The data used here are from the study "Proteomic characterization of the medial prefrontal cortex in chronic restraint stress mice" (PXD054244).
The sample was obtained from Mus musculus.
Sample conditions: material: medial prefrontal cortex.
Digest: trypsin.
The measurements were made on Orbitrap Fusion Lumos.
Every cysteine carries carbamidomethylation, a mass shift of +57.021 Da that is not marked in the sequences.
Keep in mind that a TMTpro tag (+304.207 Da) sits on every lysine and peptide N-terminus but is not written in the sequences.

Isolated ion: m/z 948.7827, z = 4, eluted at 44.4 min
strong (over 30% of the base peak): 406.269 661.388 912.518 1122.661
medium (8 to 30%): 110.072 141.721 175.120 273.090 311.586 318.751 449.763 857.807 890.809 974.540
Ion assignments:
y1 +R 175.120
y8 912.518
y10 +PI 1122.661
b1 +T 406.269
b4 +PSA 661.388
b14(2+) 974.540
b19(3+) 857.807
immonium H 110.072
Best candidate: TPSAPQSAESTGPKPLFHEVPIPPVITETR (60%)